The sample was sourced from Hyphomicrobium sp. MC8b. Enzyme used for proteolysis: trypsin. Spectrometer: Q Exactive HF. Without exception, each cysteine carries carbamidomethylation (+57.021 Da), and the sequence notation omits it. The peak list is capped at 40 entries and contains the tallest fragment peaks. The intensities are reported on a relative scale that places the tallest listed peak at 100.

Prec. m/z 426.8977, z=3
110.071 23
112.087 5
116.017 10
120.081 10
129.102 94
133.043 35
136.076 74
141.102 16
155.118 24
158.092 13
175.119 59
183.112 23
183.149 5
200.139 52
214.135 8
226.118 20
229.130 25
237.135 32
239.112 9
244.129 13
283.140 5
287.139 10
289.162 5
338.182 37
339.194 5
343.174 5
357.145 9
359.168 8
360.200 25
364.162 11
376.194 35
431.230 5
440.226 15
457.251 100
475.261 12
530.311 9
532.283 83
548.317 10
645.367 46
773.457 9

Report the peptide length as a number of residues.
Residue count: 11.

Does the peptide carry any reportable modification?
No, there is none to report.

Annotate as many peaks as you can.
y1 +R	175.119
y2 +N	289.162
y3 +S	376.194
y4 +V	475.261
y5 +G	532.283
y6 +L	645.367
y7 +K	773.457
y1-NH3	158.092
y3-NH3	359.168
y4-H2O	457.251
y4-H2O^2	229.130
a2	200.139
internal DK	244.129
imm(R-NH3)	112.087
imm(Y)	136.076

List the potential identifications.
NLYDKLGVSNR
Probability correct: 0.99
Lower-ranked matches: none close

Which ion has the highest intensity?
For m/z 457.251, the assignment is y4-H2O: the last 4 residues (VSNR), charge 1+ after loss of water.

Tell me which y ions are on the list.
y1, y2, y3, y4, y5, y6 and y7.

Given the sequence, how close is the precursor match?
theoretical_mz=426.8982; error=-1.2 ppm.

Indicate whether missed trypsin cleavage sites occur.
Number missed: 1, directly after K5.